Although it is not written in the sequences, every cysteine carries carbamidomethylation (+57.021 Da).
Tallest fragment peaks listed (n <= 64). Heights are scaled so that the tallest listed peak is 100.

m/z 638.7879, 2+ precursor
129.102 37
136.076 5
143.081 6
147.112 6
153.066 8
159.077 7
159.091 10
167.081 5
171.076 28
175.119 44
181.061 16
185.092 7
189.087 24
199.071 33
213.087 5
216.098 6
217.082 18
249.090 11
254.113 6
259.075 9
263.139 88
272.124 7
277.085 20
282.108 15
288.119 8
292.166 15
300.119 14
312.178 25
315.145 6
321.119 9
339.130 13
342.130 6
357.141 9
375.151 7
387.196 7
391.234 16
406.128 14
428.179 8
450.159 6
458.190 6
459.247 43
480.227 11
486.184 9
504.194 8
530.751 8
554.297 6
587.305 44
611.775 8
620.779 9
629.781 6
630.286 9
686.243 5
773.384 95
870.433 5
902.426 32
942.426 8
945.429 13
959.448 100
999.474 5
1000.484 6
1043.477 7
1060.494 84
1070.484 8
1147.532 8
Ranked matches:
#1 (+42.01)-SSTGEWQFHR (confidence 0.85)
#2 something else (confidence 0.15)
Mods: acetylation on the N-terminus | Chemical formula: C56H77N17O18 | Calculated mass: 1275.5632 Da | Mass error: -1.6 ppm | Share of listed intensity explained: 61% | Precursor neutral mass: 1275.561 Da | Order not shown by the fragments: none
Annotated peaks: 159.077 is int(TG) | 159.091 is immonium W | 175.119 is y1 | 189.087 is a2 | 199.071 is b2-H2O | 217.082 is b2 | 288.119 is int(TGE) | 300.119 is b3-H2O | 312.178 is y2 | 315.145 is int(WQ) | 357.141 is b4-H2O | 375.151 is b4 | 387.196 is y5++ | 459.247 is y3 | 480.227 is y7++ | 486.184 is b5-H2O | 504.194 is b5 | 530.751 is y8++ | 587.305 is y4 | 629.781 is parent-H2O++ | 630.286 is parent-H2O++ iso1 | 773.384 is y5 | 902.426 is y6 | 942.426 is y7-NH3 | 959.448 is y7 | 1043.477 is y8-NH3 | 1060.494 is y8 | 1147.532 is y9

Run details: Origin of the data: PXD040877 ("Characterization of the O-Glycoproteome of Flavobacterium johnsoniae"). Sample: Flavobacterium johnsoniae UW101. The sample: strain: UW101; extract: SDS-PAGE gel bands, trypsin digest. Proteins were subjected to digestion with trypsin. MS used: Orbitrap Fusion Lumos.